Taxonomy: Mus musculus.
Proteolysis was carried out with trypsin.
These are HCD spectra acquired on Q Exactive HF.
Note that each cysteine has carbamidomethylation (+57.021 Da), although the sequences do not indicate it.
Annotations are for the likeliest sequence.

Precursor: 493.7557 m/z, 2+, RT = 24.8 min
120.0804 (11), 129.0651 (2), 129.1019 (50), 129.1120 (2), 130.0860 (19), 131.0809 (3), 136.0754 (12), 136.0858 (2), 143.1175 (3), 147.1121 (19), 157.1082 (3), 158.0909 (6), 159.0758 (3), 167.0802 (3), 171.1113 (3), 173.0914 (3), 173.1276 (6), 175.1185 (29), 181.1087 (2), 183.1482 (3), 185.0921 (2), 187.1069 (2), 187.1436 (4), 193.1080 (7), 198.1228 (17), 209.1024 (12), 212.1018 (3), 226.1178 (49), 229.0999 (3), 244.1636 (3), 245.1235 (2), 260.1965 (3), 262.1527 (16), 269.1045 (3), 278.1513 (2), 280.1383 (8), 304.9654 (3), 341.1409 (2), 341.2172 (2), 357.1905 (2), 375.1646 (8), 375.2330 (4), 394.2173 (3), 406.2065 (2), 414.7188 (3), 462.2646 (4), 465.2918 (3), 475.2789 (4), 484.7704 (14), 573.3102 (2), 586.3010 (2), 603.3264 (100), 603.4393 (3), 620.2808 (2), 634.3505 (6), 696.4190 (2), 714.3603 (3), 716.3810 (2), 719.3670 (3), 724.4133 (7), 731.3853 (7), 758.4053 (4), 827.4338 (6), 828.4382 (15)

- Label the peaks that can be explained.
  y1 +R 175.1185
y2 +S 262.1527
y3 +I 375.2330
y5 +PM 603.3264
y6 +Q 731.3853
y7 +P 828.4382
y7^2 414.7188
b2 +AS 159.0758
y1-H2O 157.1082
y1-NH3 158.0909
y2-NH3 245.1235
y5-NH3 586.3010
y6-NH3 714.3603
y6-H2O^2 357.1905
y7-NH3^2 406.2065
a2 131.0809
R immonium 129.1120

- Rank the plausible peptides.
  ASPQPMISR (prob. 99%)

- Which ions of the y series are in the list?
  y1, y2, y3, y5, y6 and y7.

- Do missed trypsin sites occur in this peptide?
  It has none.

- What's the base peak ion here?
  That peak, m/z 603.3264, is y5: the last 5 residues (PMISR), charge 1+.